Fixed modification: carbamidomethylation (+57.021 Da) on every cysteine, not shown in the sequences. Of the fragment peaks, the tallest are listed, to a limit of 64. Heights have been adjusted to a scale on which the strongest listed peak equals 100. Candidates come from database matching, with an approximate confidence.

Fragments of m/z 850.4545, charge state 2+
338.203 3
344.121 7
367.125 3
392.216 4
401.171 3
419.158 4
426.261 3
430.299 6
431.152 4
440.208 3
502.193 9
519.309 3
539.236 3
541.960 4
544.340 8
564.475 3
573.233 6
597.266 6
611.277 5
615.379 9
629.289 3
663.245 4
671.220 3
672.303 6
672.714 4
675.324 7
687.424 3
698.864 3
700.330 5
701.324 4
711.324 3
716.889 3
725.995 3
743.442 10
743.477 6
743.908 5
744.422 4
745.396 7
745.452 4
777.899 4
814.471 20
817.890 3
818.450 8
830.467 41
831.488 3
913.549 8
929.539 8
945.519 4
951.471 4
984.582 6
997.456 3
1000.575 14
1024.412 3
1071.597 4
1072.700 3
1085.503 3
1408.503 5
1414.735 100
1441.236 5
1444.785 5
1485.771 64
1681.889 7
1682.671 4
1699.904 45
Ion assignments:
| m/z | ion |
|---|---|
| 430.299 | y4 |
| 544.340 | y5 |
| 611.277 | b6-H2O |
| 615.379 | y6 |
| 629.289 | b6 |
| 698.864 | y15-H2O^2 |
| 700.330 | b7 |
| 743.442 | y8 |
| 830.467 | y9 |
| 929.539 | y10 |
| 1000.575 | y11 |
| 1071.597 | y12 |
| 1414.735 | y15 |
| 1485.771 | y16 |
| 1699.904 | precursor |
Best candidate: ITAPDMAAVSGAANVAIK - very strong
PTMs: none
Precursor mass error: -1.8 ppm
Cleavages seen: 10 of 17
Precursor neutral mass: 1698.894 Da

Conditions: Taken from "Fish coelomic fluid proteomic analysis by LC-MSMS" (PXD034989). The protease used was trypsin. Tandem mass spectra were obtained on timsTOF Pro.